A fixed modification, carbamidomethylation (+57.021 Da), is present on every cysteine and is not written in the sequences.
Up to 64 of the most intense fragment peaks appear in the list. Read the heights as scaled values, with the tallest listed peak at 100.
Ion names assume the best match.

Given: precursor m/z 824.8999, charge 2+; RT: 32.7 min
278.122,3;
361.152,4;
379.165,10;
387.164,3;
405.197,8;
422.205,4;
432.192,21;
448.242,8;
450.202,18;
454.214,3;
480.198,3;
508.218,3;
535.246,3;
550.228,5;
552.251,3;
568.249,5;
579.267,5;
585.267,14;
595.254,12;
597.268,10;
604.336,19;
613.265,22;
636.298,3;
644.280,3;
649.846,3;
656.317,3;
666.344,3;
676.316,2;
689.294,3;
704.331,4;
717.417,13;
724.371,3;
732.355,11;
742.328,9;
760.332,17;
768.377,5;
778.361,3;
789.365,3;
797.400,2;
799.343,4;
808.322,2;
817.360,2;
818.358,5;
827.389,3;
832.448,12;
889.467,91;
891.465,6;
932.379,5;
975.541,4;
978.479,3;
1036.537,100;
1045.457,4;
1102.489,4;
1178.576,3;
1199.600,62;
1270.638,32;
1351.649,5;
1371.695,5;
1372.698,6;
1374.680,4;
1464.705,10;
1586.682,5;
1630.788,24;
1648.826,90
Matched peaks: y4 = 448.242 | y6 = 604.336 | y7 = 717.417 | y8 = 832.448 | y9 = 889.467 | y10 = 1036.537 | y11 = 1199.600 | y12 = 1270.638 | y13 = 1371.695 | b4 = 379.165 | b5 = 450.202 | b6 = 613.265 | b7 = 760.332 | b8 = 817.360 | b9 = 932.379 | b10 = 1045.457 | b11 = 1102.489 | b4-H2O = 361.152 | b5-H2O = 432.192 | b6-H2O = 595.254 | b7-H2O = 742.328 | b8-H2O = 799.343 | a5 = 422.205 | a6 = 585.267 | a8 = 789.365 | y13 13C = 1372.698
Rank 1: GGYTAYFGDLGVDSVK, probability 0.99
Modified residues: none
Calculated mass: 1647.7781 Da
Bonds covered: 10 of 15
Neutral mass: 1647.785 Da
Order not fixed by the main ion series: G1-Y3, D13-K16

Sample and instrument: Material from Phytophthora nicotianae was analysed. Conditions of this sample: material: zoospore flagella membrane fraction; time: zoospore stage; medium: V8 liquid medium, then 2% water agar for 7 days, zoospores released in water; extract: membrane-enriched (Mem-PER), SDS-PAGE gel band in-gel tryptic digest. The peptides come from proteins digested with trypsin. Source instrument: timsTOF Pro.